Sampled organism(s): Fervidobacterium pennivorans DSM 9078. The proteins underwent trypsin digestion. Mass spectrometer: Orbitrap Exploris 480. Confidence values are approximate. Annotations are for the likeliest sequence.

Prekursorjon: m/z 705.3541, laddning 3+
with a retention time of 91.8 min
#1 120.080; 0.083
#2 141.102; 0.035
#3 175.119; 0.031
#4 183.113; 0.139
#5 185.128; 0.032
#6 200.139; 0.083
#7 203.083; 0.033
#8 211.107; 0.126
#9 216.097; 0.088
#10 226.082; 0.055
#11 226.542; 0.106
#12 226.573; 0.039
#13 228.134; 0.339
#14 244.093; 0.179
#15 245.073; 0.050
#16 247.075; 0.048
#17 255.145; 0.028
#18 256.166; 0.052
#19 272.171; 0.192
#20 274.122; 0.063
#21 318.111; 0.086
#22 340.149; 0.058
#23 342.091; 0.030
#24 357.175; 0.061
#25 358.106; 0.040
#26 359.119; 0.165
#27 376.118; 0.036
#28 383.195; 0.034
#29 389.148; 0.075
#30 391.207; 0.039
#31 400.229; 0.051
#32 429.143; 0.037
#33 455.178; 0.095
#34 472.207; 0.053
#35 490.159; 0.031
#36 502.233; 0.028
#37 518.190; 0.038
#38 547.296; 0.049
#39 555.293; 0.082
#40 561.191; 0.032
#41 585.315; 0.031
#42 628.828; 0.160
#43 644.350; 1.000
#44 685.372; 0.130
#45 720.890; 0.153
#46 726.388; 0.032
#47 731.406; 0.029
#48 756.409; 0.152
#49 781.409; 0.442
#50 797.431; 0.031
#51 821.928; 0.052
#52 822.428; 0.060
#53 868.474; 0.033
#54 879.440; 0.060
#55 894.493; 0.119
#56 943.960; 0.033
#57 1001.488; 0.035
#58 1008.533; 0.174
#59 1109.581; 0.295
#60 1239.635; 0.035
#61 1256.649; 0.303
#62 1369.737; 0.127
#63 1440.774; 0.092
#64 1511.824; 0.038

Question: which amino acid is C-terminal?
R = arginine.

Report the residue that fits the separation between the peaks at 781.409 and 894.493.
Difference 113.084, in line with leucine or isoleucine (L/I) (residue mass 113.084).

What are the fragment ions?
y1 (175.12); y2 (272.17); y3 (400.23); y4 (547.30); y5 (644.35); y6 (781.41); y6++ (391.21); y7 (894.49); y8 (1008.53); y9 (1109.58); y9++ (555.29); y10 (1256.65); y10++ (628.83); y11 (1369.74); y11++ (685.37); y12 (1440.77); y12++ (720.89); y13 (1511.82); y13++ (756.41); y14++ (821.93); y15++ (879.44); y16++ (943.96); b2 (228.13); b3 (357.18); b4 (472.21); y2-NH3 (255.15); y10-NH3 (1239.64); b2-NH3 (211.11); b3-NH3 (340.15); b4-NH3 (455.18); a2 (200.14); int AL (185.13); int MA (203.08); int TN (216.10); int NE-H2O (226.08); int NE (244.09); int DM (247.08); int AAL (256.17); int MAA (274.12); int DMA (318.11); int EDM-H2O (358.11); int NED (359.12); int EDM (376.12); int DMAA (389.15); int NEDM (490.16); immonium F (120.08); y14++ iso1 (822.43)

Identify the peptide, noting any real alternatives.
INEDMAALFTNLHPFQPR, 0.99

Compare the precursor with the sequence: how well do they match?
Calculated m/z: 705.3544; error: -0.5 ppm.